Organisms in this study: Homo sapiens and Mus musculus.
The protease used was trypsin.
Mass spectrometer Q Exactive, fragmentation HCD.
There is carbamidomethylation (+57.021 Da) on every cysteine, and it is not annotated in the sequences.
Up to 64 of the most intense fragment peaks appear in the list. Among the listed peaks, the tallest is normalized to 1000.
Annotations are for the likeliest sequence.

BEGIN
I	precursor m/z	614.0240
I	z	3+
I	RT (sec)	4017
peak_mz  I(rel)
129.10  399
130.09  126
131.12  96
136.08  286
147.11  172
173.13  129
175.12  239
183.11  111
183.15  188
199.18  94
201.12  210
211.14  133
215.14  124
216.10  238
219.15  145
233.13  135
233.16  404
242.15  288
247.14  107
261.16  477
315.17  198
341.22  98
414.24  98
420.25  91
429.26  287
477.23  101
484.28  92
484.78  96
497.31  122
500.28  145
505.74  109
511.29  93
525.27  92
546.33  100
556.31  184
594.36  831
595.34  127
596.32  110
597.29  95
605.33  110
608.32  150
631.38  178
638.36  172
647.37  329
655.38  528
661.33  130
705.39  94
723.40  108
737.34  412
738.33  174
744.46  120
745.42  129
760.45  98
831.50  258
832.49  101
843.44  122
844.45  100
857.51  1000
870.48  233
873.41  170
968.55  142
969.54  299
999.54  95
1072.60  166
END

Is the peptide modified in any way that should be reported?
Nope.

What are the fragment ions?
857.51	y8
655.38	b6
129.10	y1-H2O
647.37	y6
242.15	b2
429.26	y8^2+
201.12	y4-NH3^2+
315.17	internal VTN
556.31	b5
147.11	y1
638.36	b6-NH3
1072.60	y10
968.55	y9-NH3
130.09	y1-NH3
546.33	y5
341.22	b3
414.24	internal VTNV
760.45	y7
484.78	y9-NH3^2+
511.29	internal PLTQA
484.28	y9-H2O^2+
420.25	y8-H2O^2+

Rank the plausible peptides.
LQVTNVLSQPLTQATVK
Estimated probability: 99%

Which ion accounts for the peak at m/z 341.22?
m/z 341.22 is identified as b3, representing the first 3 residues (LQV), charge 1+.

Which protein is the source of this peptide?
Dolichyl-diphosphooligosaccharide--protein glycosyltransferase subunit 2 (RPN2, P04844, Homo sapiens), residues 290 to 306.

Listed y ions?
y1, y5, y6, y7, y8 and y10.

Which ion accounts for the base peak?
The ion y8 accounts for m/z 857.51: the last 8 residues (PLTQATVK), charge 1+.